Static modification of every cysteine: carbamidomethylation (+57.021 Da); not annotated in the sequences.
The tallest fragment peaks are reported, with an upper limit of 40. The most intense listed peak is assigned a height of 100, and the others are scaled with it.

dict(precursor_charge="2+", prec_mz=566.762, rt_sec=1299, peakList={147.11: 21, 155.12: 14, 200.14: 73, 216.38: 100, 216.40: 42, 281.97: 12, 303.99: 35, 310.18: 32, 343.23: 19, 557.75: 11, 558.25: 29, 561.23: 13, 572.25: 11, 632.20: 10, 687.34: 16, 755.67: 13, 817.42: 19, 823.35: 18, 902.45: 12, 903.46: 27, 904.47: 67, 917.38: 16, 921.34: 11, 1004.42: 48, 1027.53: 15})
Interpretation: KSDDDYVYK
Estimated probability: 99%
Close rivals: nothing close
Modifications: none
Backbone bonds with an ion: 6 of 8
Source protein: Calmegin (clgn, Q08BY9)
Residues: 507-515
Protein's organism: Danio rerio
Neutral mass: 1131.509 Da
Residues whose order the peaks leave open: Y6-V7
Identified fragments: y8 = 1004.42 | y2 = 310.18 | parent-NH3^2 = 558.25 | y1 = 147.11 | b7 = 823.35 | y7 = 917.38 | y5 = 687.34 | b5 = 561.23 | parent-H2O^2 = 557.75

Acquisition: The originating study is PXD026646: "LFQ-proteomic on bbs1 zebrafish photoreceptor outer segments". The biological material was derived from Danio rerio. The protein sample was treated with trypsin for digestion. The peptide ions were fragmented by HCD; the mass spectrometer was Q Exactive HF.